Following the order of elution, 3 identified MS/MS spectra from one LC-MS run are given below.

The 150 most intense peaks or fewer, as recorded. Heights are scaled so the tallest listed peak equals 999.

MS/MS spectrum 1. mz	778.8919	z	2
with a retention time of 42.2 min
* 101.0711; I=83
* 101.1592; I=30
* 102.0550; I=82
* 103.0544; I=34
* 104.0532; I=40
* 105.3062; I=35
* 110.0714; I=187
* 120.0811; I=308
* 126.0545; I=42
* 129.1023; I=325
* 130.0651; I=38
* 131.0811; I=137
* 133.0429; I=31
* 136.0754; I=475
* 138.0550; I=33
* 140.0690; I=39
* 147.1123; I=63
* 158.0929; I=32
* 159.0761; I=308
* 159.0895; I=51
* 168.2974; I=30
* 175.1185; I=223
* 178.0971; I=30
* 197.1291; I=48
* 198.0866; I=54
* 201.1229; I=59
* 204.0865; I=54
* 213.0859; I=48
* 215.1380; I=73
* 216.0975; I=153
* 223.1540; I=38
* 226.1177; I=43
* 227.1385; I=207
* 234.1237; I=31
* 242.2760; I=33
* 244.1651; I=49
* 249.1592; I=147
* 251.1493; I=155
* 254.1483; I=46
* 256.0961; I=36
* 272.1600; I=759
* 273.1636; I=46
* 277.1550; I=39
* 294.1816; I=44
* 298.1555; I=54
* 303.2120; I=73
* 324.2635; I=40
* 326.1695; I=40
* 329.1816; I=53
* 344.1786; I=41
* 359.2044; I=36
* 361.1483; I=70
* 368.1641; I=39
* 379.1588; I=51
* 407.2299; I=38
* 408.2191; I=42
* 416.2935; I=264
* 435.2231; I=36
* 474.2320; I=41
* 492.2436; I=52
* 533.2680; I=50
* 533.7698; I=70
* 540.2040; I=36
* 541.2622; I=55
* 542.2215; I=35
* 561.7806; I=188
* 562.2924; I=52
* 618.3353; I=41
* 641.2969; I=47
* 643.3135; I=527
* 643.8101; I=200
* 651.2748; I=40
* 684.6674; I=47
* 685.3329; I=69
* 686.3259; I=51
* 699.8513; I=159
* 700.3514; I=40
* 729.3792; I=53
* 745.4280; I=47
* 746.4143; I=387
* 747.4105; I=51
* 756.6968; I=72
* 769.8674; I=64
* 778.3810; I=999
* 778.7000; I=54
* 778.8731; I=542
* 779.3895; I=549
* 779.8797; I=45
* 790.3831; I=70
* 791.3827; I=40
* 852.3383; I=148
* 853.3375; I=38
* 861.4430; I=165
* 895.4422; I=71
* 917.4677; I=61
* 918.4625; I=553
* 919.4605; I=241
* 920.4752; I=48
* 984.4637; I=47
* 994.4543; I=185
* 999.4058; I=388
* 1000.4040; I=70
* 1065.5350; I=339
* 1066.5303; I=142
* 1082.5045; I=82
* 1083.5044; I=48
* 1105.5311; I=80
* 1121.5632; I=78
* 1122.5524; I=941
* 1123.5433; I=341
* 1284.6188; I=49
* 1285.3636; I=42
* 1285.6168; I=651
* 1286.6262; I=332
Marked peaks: 101.0711 -> Imm-Q, 120.0811 -> Imm-F, 129.1023 -> y1-H2O, 131.0811 -> a2, 136.0754 -> Imm-Y, 147.1123 -> y1, 159.0761 -> b2, 198.0866 -> int. QS-H2O, 216.0975 -> int. QS, 244.1651 -> a3, 249.1592 -> int. IY-CO, 254.1483 -> b3-H2O, 272.1600 -> b3, 273.1636 -> b3 isotope, 277.1550 -> int. IY, 303.2120 -> y2, 407.2299 -> a4, 416.2935 -> y3, 435.2231 -> b4, 474.2320 -> b5-H2O, 492.2436 -> b5, 533.2680 -> y9^2, 561.7806 -> y10^2, 643.3135 -> y11^2, 643.8101 -> y11^2 isotope, 699.8513 -> y12^2, 700.3514 -> y12^2 isotope, 729.3792 -> y6-NH3, 746.4143 -> y6, 861.4430 -> y7, 918.4625 -> y8, 919.4605 -> y8 isotope, 1065.5350 -> y9, 1066.5303 -> y9 isotope, 1105.5311 -> y10-NH3, 1122.5524 -> y10, 1285.6168 -> y11, 1286.6262 -> y11 isotope
Peptide candidates:
  SAIYGFGDQSN[+0.9840]LRK - 85%
  SAIYGFGDQ[+0.9840]SNLRK - 15%
Localization is not certain.
Modified residues: deamidation on N11
Cleavages seen: 10 of 13

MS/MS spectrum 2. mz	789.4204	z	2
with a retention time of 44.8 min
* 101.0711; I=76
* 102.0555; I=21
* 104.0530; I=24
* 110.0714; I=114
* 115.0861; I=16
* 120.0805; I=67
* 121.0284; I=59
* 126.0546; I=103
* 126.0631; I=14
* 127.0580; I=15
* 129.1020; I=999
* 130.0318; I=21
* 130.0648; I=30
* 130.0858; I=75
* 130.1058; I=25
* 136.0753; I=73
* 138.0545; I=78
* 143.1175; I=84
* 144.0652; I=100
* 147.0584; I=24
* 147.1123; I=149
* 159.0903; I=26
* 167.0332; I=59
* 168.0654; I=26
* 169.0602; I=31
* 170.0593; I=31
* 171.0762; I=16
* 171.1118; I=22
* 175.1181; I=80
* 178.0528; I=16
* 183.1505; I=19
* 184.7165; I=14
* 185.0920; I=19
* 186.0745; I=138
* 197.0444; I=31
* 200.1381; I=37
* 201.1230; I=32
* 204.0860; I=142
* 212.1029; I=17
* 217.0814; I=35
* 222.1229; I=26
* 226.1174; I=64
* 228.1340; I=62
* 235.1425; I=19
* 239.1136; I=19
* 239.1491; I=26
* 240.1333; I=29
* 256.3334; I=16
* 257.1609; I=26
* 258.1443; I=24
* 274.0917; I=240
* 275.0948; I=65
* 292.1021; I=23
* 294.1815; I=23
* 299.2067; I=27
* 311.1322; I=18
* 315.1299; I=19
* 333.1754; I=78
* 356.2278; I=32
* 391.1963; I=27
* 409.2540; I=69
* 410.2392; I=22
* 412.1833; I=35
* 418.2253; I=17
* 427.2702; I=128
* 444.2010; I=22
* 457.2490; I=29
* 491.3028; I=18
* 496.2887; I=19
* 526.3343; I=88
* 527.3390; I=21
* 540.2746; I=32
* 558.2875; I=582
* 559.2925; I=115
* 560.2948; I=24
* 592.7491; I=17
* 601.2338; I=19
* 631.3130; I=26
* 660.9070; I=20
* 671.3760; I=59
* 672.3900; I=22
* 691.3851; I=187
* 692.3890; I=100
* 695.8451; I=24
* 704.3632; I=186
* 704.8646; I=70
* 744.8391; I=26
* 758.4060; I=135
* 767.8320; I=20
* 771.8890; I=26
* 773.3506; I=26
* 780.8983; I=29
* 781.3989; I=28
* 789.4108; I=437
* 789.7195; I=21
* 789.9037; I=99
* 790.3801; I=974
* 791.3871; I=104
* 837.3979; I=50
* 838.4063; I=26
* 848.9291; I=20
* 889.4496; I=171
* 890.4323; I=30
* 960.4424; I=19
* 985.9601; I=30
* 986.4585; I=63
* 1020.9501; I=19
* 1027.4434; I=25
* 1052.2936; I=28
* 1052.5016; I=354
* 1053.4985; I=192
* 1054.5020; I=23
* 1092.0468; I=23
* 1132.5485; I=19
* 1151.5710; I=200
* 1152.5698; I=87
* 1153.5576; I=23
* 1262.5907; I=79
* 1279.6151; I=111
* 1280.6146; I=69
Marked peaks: 101.0711 -> Imm-Q, 102.0555 -> Imm-E, 104.0530 -> Imm-M, 129.1020 -> y1-H2O, 130.0858 -> y1-NH3, 136.0753 -> Imm-Y, 143.1175 -> a2, 147.1123 -> y1, 171.1118 -> b2, 200.1381 -> int. QV-CO, 201.1230 -> int. SL, 226.1174 -> int. PQ, 228.1340 -> int. QV, 257.1609 -> int. KQ, 258.1443 -> y2-H2O, 299.2067 -> b3, 315.1299 -> int. QGE, 333.1754 -> y3, 356.2278 -> int. KQV, 391.1963 -> int. QVY, 409.2540 -> b4-H2O, 410.2392 -> b4-NH3, 412.1833 -> int. PQGE, 427.2702 -> b4, 444.2010 -> y4-NH3, 526.3343 -> b5, 527.3390 -> b5 isotope, 540.2746 -> y5-H2O, 558.2875 -> y5, 559.2925 -> y5 isotope, 560.2948 -> y5 2nd isotope, 631.3130 -> y11-H2O^2, 671.3760 -> y6, 695.8451 -> y12-NH3^2, 704.3632 -> y12^2, 704.8646 -> y12^2 isotope, 758.4060 -> y7, 780.8983 -> p-NH3^2, 781.3989 -> p-NH3^2 isotope, 889.4496 -> y8, 890.4323 -> b8-NH3, 1052.5016 -> y9, 1053.4985 -> y9 isotope, 1054.5020 -> y9 2nd isotope, 1151.5710 -> y10, 1152.5698 -> y10 isotope, 1262.5907 -> y11-NH3, 1279.6151 -> y11, 1280.6146 -> y11 isotope
Peptide candidates:
  GIKQVYMSLPQGEK - 99%
Modified residues: none
Cleavages seen: 10 of 13

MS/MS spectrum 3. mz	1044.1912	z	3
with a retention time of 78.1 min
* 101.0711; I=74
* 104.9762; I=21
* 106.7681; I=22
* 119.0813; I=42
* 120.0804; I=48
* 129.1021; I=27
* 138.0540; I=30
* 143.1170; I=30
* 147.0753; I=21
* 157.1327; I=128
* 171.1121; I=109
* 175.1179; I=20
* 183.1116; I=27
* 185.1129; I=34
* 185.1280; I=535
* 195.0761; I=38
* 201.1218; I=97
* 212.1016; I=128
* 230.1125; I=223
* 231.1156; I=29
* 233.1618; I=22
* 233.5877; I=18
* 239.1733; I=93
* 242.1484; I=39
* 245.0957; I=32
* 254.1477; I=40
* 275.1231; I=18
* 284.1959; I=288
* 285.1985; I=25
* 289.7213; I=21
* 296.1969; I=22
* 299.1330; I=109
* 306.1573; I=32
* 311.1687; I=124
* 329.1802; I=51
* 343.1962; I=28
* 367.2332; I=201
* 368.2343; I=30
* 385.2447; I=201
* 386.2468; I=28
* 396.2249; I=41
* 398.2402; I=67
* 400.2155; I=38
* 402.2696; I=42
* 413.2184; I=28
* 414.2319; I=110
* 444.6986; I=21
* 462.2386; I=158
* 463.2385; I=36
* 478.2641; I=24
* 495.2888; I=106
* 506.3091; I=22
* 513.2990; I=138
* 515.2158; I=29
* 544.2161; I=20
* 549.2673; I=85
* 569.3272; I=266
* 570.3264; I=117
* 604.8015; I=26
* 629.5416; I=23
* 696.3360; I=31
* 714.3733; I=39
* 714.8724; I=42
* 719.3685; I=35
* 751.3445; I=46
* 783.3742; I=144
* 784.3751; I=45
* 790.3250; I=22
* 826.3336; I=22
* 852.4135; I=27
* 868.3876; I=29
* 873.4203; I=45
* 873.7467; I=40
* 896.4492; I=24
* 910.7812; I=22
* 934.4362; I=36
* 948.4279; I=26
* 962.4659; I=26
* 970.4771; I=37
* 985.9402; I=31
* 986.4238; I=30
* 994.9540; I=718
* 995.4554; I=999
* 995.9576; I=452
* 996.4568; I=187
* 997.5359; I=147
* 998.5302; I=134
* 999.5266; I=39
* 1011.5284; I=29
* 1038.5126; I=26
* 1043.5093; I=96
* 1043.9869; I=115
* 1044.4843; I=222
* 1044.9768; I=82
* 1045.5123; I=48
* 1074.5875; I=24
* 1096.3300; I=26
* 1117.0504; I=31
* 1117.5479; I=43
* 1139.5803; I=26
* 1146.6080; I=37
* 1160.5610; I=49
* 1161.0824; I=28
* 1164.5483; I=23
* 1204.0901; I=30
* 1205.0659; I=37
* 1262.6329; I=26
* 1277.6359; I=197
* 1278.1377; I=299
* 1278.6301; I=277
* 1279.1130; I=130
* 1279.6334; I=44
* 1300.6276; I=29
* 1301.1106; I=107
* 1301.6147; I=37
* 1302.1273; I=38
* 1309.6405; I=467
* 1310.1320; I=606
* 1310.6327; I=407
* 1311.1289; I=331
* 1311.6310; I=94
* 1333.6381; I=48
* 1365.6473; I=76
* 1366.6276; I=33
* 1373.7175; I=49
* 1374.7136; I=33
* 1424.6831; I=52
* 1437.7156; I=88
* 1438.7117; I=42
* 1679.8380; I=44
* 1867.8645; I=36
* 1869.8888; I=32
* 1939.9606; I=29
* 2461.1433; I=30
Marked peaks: 101.0711 -> Imm-Q, 120.0804 -> Imm-F, 129.1021 -> y1-H2O, 157.1327 -> a2, 185.1280 -> b2, 201.1218 -> y2-NH3, 284.1959 -> b3, 285.1985 -> b3 isotope, 299.1330 -> int. PNS, 311.1687 -> int. VTQ-H2O, 329.1802 -> int. VTQ, 367.2332 -> b4-H2O, 368.2343 -> b4-H2O isotope, 385.2447 -> b4, 386.2468 -> b4 isotope, 398.2402 -> y4-CH4SO, 400.2155 -> int. AVTQ, 462.2386 -> y4, 463.2385 -> y4 isotope, 495.2888 -> b5-H2O, 513.2990 -> b5, 549.2673 -> y5, 696.3360 -> y6, 719.3685 -> y13^2, 783.3742 -> y7, 784.3751 -> y7 isotope, 896.4492 -> y8, 1038.5126 -> p-NH3^3, 1074.5875 -> y10-CH4SO, 1117.0504 -> y20^2, 1117.5479 -> y20^2 isotope, 1160.5610 -> y21^2, 1204.0901 -> y22^2, 1277.6359 -> y24-CH4SO^2, 1278.1377 -> y24-CH4SO^2 isotope, 1278.6301 -> y24-CH4SO^2 2nd isotope, 1300.6276 -> y24-H2O^2, 1301.1106 -> y24-NH3^2, 1301.6147 -> y24-NH3^2 isotope, 1302.1273 -> y24-NH3^2 2nd isotope, 1309.6405 -> y24^2, 1310.1320 -> y24^2 isotope, 1310.6327 -> y24^2 2nd isotope, 1311.1289 -> y24^2 3rd isotope, 1437.7156 -> y13, 1438.7117 -> y13 isotope, 1679.8380 -> y15
Peptide candidates:
  LAVTQPNSSFFAGMLEGELNKLSFSPM[+15.9949]AK - 99%
Modified residues: oxidation on M27
Cleavages seen: 14 of 28

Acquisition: Sample from Homo sapiens. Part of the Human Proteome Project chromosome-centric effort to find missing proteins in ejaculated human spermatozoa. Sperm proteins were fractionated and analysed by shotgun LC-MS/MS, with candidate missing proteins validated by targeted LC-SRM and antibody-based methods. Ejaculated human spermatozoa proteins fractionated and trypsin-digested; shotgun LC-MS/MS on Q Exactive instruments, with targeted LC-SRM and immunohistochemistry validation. Conditions of this sample: material: ejaculated spermatozoa. The proteins were cleaved with trypsin. The fragmentation method was HCD.